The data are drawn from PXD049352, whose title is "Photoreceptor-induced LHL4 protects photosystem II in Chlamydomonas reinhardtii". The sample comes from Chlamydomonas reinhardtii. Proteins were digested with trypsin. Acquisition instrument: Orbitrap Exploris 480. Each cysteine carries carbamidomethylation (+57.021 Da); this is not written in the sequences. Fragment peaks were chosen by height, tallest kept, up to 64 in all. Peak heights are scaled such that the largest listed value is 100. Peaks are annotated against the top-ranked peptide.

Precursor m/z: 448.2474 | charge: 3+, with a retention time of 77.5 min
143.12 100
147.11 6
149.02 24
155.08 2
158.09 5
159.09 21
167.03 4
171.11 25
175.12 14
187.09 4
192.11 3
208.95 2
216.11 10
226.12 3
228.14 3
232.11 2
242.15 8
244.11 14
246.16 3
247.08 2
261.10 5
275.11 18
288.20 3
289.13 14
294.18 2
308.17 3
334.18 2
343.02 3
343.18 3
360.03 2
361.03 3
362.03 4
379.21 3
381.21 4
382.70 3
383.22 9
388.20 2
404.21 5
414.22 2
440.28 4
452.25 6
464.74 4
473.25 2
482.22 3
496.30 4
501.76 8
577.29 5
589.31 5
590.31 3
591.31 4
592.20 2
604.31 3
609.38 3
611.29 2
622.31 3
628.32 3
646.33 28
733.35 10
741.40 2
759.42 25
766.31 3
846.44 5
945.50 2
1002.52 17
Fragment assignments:
147.11	y1
294.18	y2
381.21	y3
452.25	y4
589.31	y5
646.33	y6
759.42	y7
945.50	y8
473.25	y8(2+)
1002.52	y9
501.76	y9(2+)
171.11	b2
242.15	b3
628.32	y6-H2O
741.40	y7-H2O
464.74	y8-NH3(2+)
143.12	a2
216.11	int. GW-CO
228.14	int. AVG
244.11	int. GW
308.17	int. LGH
343.18	int. VGW
379.21	int. LGHA
414.22	int. AVGW
159.09	immonium W
Interpretation: GIAVGWLGHASFK (secure, 99%)
Mods: none | Elemental formula: C64H95N17O15 | Theoretical neutral mass: 1341.7194 Da | Precursor error: +0.8 ppm | Intensity explained: 61% | Backbone bonds with an ion: 11 of 12 | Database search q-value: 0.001 | Protein: Photosystem II CP47 reaction center protein (psbB, P37255) | Residues: 335-347 | Protein's organism: Chlamydomonas reinhardtii | Measured neutral mass: 1341.720 Da | Termini: one end was not made by the enzyme